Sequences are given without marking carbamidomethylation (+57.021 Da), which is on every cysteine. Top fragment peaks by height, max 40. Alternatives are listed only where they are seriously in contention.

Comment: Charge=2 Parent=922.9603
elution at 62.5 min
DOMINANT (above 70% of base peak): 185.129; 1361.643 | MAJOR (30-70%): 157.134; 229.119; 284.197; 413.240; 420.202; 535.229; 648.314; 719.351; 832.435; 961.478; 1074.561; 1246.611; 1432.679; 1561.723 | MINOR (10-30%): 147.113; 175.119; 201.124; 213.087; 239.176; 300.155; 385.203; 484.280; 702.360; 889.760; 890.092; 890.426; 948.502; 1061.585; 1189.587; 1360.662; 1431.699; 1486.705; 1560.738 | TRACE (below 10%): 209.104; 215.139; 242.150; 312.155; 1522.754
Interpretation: ALVEAN(deam)GDIELAIDNMR
Match probability: 0.98
Mods: deamidation on N6; Chemical formula: C77H129N21O29S; Precursor mass error: +4.0 ppm; Explained intensity: 77%; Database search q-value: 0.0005; Taxon: Photorhabdus laumondii; Measured neutral mass: 1843.906 Da; Residues the ladder does not order: A1-L2, N15-M16
Assignments: 157.134 (a2) | 175.119 (y1) | 185.129 (b2) | 201.124 (int. VE-CO) | 229.119 (int. VE) | 284.197 (b3) | 300.155 (int. VEA) | 413.240 (b4) | 420.202 (y3) | 484.280 (b5) | 535.229 (y4) | 648.314 (y5) | 719.351 (y6) | 832.435 (y7) | 961.478 (y8) | 1074.561 (y9) | 1189.587 (y10) | 1246.611 (y11) | 1361.643 (y12) | 1432.679 (y13) | 1561.723 (y14)

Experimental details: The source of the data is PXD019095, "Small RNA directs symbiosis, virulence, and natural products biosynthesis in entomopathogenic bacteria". The sample originates from Photorhabdus laumondii. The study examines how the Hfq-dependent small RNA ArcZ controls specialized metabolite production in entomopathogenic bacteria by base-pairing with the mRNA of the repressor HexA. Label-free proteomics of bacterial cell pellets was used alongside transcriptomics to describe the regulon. The protease used was trypsin. Instrument used: Q Exactive.